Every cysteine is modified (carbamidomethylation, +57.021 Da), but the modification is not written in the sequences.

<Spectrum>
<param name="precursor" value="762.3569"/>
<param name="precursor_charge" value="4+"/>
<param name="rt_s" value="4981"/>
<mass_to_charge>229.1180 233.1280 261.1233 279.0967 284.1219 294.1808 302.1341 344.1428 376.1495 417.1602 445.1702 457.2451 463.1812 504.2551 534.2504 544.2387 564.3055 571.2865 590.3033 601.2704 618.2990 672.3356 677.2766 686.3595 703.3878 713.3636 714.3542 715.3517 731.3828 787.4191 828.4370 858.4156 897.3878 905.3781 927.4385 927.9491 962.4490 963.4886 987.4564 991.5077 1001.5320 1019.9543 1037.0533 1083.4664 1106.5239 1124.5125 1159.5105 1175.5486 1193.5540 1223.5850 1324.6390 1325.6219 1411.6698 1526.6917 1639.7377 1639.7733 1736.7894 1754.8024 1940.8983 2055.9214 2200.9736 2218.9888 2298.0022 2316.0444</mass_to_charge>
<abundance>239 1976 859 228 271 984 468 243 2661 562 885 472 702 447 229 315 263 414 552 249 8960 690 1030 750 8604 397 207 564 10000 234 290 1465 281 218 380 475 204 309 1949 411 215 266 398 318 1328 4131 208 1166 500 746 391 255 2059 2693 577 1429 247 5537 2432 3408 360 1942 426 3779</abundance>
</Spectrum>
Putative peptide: AREFNIPYDSVDIDSTVHEWTNYFK
Match probability: 0.90
PTMs: none
Theoretical neutral mass: 3045.4145 Da
Mass error: -5.2 ppm
Bond coverage: 20 of 24
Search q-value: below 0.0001
Source protein: Galactokinase (SMACR_03772, A0A8S8ZGU7)
Observed mass: 3045.398 Da
Residues the ladder does not order: A1-F4, F24-K25
Identified fragments: y2 at 294.1808, y3 at 457.2451, y4 at 571.2865, y5 at 672.3356, y6 at 858.4156, y7 at 987.4564, y8 at 1124.5125, y9 at 1223.5850, y10 at 1324.6390, y11 at 1411.6698, y12 at 1526.6917, y13 at 1639.7733, y14 at 1754.8024, y15++ at 927.4385, y16 at 1940.8983, y17 at 2055.9214, y18 at 2218.9888, y19 at 2316.0444, b4 at 504.2551, b5 at 618.2990, b6 at 731.3828, b7 at 828.4370, b8 at 991.5077, b9 at 1106.5239, b10 at 1193.5540, y14-H2O at 1736.7894, y16-NH3++ at 962.4490, y17-NH3++ at 1019.9543, y18-H2O at 2200.9736, b5-NH3 at 601.2704, b6-NH3 at 714.3542, b10-H2O at 1175.5486, a5 at 590.3033, a6 at 703.3878, DI internal at 229.1180, PY-CO internal at 233.1280, PY internal at 261.1233, YD internal at 279.0967, DSV-H2O internal at 284.1219, DSV internal at 302.1341, DID internal at 344.1428, PYD internal at 376.1495, DSVD internal at 417.1602, PYDS internal at 463.1812, PYDSVD internal at 677.2766

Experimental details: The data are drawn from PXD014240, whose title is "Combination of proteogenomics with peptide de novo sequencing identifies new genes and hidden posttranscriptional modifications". The biological material was derived from Sordaria macrospora. Sample details: strain: R19027 (wild type); genotype: wild type; genome: PRJNA391581; material: mycelium; time: 7 days; medium: BMM liquid medium; method: trypsin digestion, pH 8. Digest: trypsin.